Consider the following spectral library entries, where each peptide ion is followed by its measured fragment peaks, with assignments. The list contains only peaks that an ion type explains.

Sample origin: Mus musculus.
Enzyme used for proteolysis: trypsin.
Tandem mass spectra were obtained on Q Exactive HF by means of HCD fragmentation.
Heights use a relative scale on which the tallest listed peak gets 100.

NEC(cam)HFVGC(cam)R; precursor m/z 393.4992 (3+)
158.093, Intensität 12.06 y1-NH3
175.119, Intensität 60.54 y1
216.098, Intensität 10.55 a2
227.067, Intensität 9.48 b2-NH3
285.135, Intensität 10.83 int HF
298.097, Intensität 16.21 int C(cam)H
318.121, Intensität 12.51 y2-NH3
335.149, Intensität 15.99 y2
375.145, Intensität 15.31 y3-NH3
388.187, Intensität 34.03 y6 2+
459.690, Intensität 23.02 y7-NH3 2+
468.203, Intensität 13.55 y7 2+
491.240, Intensität 86.78 y4
638.309, Intensität 100.00 y5
775.368, Intensität 17.80 y6
Match probability: 0.99

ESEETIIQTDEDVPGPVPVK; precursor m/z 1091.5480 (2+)
241.082, Intensität 8.17 int EE-H2O
259.093, Intensität 9.88 int EE
328.114, Intensität 15.03 b3-H2O
343.234, Intensität 49.38 y3
346.125, Intensität 14.48 b3
351.203, Intensität 10.50 int VPGP
457.157, Intensität 11.08 b4-H2O
558.206, Intensität 52.03 b5-H2O
576.214, Intensität 18.93 b5
671.291, Intensität 48.75 b6-H2O
689.301, Intensität 17.69 b6
693.431, Intensität 100.00 y7
784.368, Intensität 8.84 b7-H2O
792.500, Intensität 14.93 y8
1036.571, Intensität 10.14 y10
1037.570, Intensität 11.26 y10 13C
1151.591, Intensität 28.70 y11
1252.640, Intensität 37.93 y12
1363.680, Intensität 34.19 y13-NH3
1380.700, Intensität 45.32 y13
1493.785, Intensität 66.69 y14
Match probability: 0.98

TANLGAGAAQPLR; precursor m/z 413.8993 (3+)
145.097, Intensität 17.26 a2
173.092, Intensität 9.51 b2
175.119, Intensität 40.60 y1
193.132, Intensität 11.30 y3 2+
200.103, Intensität 12.71 int AQ
200.140, Intensität 6.60 int NL-CO
228.134, Intensität 5.26 int NL
287.135, Intensität 6.54 b3
288.204, Intensität 6.89 y2
368.230, Intensität 8.99 y3-NH3
385.256, Intensität 100.00 y3
495.305, Intensität 6.93 y4-H2O
496.287, Intensität 13.65 y4-NH3
513.315, Intensität 23.73 y4
568.273, Intensität 13.66 b7-NH3
584.352, Intensität 25.90 y5
585.299, Intensität 7.59 b7
656.337, Intensität 6.96 b8
712.411, Intensität 11.90 y7
840.470, Intensität 8.48 y9
Match probability: 0.99

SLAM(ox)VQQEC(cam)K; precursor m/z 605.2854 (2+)
147.113, Intensität 11.38 y1
173.129, Intensität 100.00 a2
201.124, Intensität 44.97 b2
219.080, Intensität 24.63 int AM(ox)
272.160, Intensität 20.30 b3
307.144, Intensität 28.52 y2
386.167, Intensität 6.24 int QQE
418.176, Intensität 11.35 y3-H2O
419.198, Intensität 10.41 b4
436.186, Intensität 9.60 y3
473.226, Intensität 11.53 y8-CH4SO 2+
505.227, Intensität 6.38 y8 2+
546.236, Intensität 7.86 y4-H2O
547.217, Intensität 10.37 y4-NH3
564.246, Intensität 14.31 y4
674.291, Intensität 9.70 y5-H2O
675.279, Intensität 18.24 y5-NH3
692.303, Intensität 23.17 y5
791.373, Intensität 53.22 y6
874.410, Intensität 15.72 y7-CH4SO
938.407, Intensität 19.52 y7
945.447, Intensität 34.03 y8-CH4SO
1009.446, Intensität 30.20 y8
Match probability: 0.99

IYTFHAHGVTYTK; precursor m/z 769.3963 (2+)
147.113, Intensität 59.46 y1
230.150, Intensität 24.52 y2-H2O
248.161, Intensität 77.97 y2
249.160, Intensität 100.00 a2
277.155, Intensität 68.91 b2
360.193, Intensität 26.96 b3-H2O
378.202, Intensität 40.19 b3
411.223, Intensität 30.96 y3
507.263, Intensität 49.85 y9 2+
512.273, Intensität 42.38 y4
555.279, Intensität 35.69 b10-H2O 2+
564.286, Intensität 19.40 b10 2+
631.322, Intensität 49.60 y11 2+
634.335, Intensität 26.71 a5
662.331, Intensität 23.37 b5
668.363, Intensität 46.43 y6
712.853, Intensität 38.33 y12 2+
733.366, Intensität 32.42 b6
760.388, Intensität 19.57 precursor-H2O 2+
760.890, Intensität 22.80 precursor-H2O 2+ 13C
805.422, Intensität 82.55 y7
870.427, Intensität 18.06 b7
876.459, Intensität 89.49 y8
927.448, Intensität 20.23 b8
1013.519, Intensität 62.68 y9
1026.517, Intensität 23.15 b9
1109.557, Intensität 23.93 b10-H2O
1160.588, Intensität 21.42 y10
1261.635, Intensität 50.86 y11
Match probability: 0.99